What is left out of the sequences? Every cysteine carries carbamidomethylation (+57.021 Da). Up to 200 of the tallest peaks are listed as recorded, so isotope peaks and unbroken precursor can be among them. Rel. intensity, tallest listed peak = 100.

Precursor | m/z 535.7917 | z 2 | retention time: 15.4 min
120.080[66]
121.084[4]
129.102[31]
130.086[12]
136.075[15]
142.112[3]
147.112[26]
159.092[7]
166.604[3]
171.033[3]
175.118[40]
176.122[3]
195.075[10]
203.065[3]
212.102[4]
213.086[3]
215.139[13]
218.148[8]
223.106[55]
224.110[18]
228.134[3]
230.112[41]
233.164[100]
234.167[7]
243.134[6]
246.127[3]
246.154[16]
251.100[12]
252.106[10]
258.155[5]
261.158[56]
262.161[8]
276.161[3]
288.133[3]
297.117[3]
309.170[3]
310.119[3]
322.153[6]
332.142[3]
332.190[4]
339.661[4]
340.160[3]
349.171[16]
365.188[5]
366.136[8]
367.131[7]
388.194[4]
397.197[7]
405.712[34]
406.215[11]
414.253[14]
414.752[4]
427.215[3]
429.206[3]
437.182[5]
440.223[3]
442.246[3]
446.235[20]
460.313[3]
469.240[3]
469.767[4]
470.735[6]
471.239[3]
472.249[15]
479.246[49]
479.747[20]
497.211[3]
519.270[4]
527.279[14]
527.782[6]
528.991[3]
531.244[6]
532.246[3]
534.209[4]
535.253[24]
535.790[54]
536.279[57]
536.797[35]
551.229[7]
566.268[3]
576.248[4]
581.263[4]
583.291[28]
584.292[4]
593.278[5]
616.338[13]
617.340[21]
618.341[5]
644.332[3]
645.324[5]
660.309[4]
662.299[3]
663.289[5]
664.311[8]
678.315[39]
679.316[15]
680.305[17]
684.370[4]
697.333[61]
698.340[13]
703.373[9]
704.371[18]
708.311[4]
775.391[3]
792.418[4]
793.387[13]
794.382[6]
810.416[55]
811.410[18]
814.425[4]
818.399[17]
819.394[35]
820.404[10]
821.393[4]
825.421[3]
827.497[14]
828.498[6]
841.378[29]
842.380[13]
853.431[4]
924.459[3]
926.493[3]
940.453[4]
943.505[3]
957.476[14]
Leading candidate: LFINHNNAK
Est. probability: 99%
Alternative assignments: n/a
Chemical formula: C48H75N15O13 | Calculated monoisotopic mass: 1069.5669 Da | Protein: alanine transaminase (C32F10.8, O01685) | Neutral mass: 1069.569 Da | Order not shown by the fragments: none
Assigned peaks: Imm-F at 120.080, Imm-F isotope at 121.084, y1-H2O at 129.102, y1-NH3 at 130.086, y1 at 147.112, y2 at 218.148, int NH-CO at 224.110, int IN at 228.134, a2 at 233.164, a2 isotope at 234.167, int NH at 252.106, b2 at 261.158, b2 isotope at 262.161, y3 at 332.190, y6++ at 349.171, int INH at 365.188, y7-NH3++ at 397.197, y7++ at 405.712, y7++ isotope at 406.215, b7++ at 427.215, y4-NH3 at 429.206, int HNNA at 437.182, y4 at 446.235, y8-NH3++ at 470.735, y8-NH3++ isotope at 471.239, y8++ at 479.246, y8++ isotope at 479.747, parent-NH3++ at 527.279, parent-NH3++ isotope at 527.782, parent++ at 535.790, y5-NH3 at 566.268, y5 at 583.291, y5 isotope at 584.292, y6-NH3 at 680.305, y6 at 697.333, y6 isotope at 698.340, y7-NH3 at 793.387, y7 at 810.416, b7 at 853.431, b8 at 924.459, y8-NH3 at 940.453, y8 at 957.476

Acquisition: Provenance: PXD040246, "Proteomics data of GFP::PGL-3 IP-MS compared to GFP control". The biological source of the sample is Caenorhabditis elegans. Cleavage enzyme: trypsin. Instrument and fragmentation method: Orbitrap Exploris 480, HCD.